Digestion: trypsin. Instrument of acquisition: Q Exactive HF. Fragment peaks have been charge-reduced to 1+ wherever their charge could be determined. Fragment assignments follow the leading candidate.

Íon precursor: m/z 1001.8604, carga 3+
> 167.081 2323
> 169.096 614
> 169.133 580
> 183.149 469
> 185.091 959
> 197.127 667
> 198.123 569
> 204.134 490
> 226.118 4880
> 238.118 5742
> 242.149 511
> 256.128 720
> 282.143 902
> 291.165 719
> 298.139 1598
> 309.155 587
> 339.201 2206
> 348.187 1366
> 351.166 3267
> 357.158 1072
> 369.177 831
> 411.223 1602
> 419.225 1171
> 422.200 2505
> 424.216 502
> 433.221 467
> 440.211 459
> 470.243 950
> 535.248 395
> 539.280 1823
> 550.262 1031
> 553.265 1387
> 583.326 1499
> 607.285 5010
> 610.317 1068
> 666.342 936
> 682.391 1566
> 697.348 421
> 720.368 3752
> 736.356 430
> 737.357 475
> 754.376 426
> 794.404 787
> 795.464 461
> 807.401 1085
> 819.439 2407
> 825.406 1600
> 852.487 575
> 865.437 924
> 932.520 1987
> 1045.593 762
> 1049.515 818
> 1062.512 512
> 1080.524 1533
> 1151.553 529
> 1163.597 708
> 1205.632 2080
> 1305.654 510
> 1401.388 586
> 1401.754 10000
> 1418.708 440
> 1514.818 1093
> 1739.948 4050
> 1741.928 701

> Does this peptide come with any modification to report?
Yes, record acetylation on the N-terminus and carbamidomethylation on C20.

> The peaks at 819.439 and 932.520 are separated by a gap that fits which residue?
gap=113.081; residue=leucine or isoleucine (L/I); residue mass=113.084

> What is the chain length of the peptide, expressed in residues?
Residues: 31.

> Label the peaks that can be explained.
  204.134 y(2) +GK
  291.165 y(3) +S
  348.187 y(4) +G
  419.225 y(5) +A
  550.262 y(6) +M
  607.285 y(7) +G
  720.368 y(8) +L
  819.439 y(9) +V
  932.520 y(10) +L
  1045.593 y(11) +L
  1205.632 y(12) +C(cam)
  1401.754 y(14) +PV
  1739.948 y(17) +PQL
  185.091 b(2) +(ac)-AA
  282.143 b(3) +P
  369.177 b(4) +S
  440.211 b(5) +A
  1049.515 b(11)
  167.081 b(2)-H2O
  351.166 b(4)-H2O
  422.200 b(5)-H2O
  169.096 internal AP
  169.133 internal PV-CO
  197.127 internal PV
  198.123 internal PQ-CO
  226.118 internal PQ
  238.118 internal APS-H2O
  242.149 internal LQ
  256.128 internal APS
  298.139 internal PAE
  339.201 internal PQL
  357.158 internal PVC(cam)
  411.223 internal PAEL
  424.216 internal PSAPA
  470.243 internal LPVC(cam)
  539.280 internal PAELQ
  583.326 internal PVC(cam)LL
  610.317 internal PAELQA
  682.391 internal PVC(cam)LLV

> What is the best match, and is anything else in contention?
(ac)-AAPSAPAELQASGAPQLPVC(cam)LLVLGMAGSGK, 0.99

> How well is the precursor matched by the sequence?
Theoretical m/z = 1001.8596, thus error = +0.8 ppm.